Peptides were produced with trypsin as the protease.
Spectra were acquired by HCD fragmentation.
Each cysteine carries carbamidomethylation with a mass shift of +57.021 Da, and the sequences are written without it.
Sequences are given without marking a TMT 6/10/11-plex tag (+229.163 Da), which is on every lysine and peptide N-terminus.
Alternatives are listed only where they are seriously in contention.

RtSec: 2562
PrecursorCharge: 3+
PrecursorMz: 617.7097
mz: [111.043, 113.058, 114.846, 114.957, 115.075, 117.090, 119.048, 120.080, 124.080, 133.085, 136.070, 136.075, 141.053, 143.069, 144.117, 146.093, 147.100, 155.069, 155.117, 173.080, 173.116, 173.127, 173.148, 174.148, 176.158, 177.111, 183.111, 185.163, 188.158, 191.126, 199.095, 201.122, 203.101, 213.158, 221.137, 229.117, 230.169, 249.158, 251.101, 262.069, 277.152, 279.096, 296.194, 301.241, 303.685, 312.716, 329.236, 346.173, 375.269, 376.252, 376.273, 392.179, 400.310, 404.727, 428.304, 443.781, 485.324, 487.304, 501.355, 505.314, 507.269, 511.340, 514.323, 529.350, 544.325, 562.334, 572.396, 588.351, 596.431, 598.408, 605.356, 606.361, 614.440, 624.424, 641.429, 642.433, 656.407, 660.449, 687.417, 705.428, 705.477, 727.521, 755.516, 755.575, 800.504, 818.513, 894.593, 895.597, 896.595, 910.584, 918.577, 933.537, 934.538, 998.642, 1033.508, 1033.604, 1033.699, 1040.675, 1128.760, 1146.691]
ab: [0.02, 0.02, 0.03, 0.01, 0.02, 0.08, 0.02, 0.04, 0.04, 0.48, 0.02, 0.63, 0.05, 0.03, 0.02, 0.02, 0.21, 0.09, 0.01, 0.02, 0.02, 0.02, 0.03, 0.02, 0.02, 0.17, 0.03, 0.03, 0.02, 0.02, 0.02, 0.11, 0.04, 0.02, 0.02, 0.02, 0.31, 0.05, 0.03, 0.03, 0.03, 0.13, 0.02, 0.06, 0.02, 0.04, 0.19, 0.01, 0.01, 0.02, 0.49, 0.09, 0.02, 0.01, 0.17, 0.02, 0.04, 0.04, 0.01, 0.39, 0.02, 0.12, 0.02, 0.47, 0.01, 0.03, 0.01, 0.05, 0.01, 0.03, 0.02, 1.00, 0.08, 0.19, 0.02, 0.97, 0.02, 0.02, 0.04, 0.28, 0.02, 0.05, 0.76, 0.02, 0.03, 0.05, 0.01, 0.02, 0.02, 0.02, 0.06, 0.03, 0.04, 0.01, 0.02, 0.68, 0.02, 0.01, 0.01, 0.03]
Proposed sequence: VVTLLYDLVTEK
How sure: 0.99
Lower-ranked matches: none found
Modifications: only the fixed ones; Molecular formula: C81[13C]8H149N15[15N]2O24; Precursor error: -5.3 ppm; Precursor neutral mass: 1850.107 Da
Identified fragments: 376.273 -> y1, 505.314 -> y2, 606.361 -> y3, 303.685 -> y3^2, 705.428 -> y4, 818.513 -> y5, 933.537 -> y6, 329.236 -> b1, 428.304 -> b2, 529.350 -> b3, 642.433 -> b4, 755.516 -> b5, 918.577 -> b6, 1033.604 -> b7, 1146.691 -> b8, 487.304 -> y2-H2O, 588.351 -> y3-H2O, 687.417 -> y4-H2O, 800.504 -> y5-H2O, 511.340 -> b3-H2O, 624.424 -> b4-H2O, 301.241 -> a1, 400.310 -> a2, 501.355 -> a3, 614.440 -> a4, 727.521 -> a5, 173.127 -> internal VT-CO, 183.111 -> internal VT-H2O, 185.163 -> internal LV-CO, 201.122 -> internal VT, 213.158 -> internal LV, 229.117 -> internal DL, 249.158 -> internal LY-CO, 251.101 -> internal YD-CO, 277.152 -> internal LY, 279.096 -> internal YD, 392.179 -> internal LYD, 136.075 -> imm Y, 230.169 -> tag ion, 934.538 -> y6+i